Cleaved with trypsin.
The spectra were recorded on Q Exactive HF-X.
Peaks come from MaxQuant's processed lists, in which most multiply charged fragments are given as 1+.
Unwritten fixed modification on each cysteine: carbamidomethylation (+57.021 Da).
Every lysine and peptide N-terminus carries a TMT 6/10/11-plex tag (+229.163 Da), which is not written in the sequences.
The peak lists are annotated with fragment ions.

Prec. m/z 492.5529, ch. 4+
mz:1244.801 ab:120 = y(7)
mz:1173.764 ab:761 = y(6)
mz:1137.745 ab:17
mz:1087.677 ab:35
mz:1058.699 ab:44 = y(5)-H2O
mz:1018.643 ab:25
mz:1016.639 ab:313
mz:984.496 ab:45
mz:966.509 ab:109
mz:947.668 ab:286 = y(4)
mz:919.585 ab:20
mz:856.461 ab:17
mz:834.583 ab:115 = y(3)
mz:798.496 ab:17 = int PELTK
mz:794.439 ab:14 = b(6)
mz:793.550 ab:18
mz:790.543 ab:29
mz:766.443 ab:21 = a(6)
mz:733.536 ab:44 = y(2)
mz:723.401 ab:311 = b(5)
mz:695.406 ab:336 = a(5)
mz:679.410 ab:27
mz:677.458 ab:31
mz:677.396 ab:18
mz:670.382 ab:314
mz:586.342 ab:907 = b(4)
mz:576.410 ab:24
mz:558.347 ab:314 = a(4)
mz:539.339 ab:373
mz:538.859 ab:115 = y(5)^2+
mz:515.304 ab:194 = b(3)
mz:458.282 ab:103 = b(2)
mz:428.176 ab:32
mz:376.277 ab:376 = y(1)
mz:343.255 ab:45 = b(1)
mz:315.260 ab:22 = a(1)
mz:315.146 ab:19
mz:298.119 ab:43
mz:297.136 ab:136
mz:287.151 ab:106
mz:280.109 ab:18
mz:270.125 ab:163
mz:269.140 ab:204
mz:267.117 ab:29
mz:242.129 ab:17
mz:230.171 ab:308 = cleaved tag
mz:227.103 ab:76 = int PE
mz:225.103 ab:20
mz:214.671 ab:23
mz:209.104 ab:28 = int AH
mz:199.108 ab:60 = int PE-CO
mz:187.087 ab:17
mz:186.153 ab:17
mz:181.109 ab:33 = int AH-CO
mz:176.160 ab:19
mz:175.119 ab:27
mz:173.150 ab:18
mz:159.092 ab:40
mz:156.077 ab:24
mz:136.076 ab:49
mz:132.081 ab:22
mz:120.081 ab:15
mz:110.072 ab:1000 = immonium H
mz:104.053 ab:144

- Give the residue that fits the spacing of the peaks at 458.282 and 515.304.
  A gap of 57.022 fits glycine (G), residue mass 57.021.

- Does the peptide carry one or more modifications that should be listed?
  No, none to report.

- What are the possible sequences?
  LDGAHAPELTKK (confidence 99%)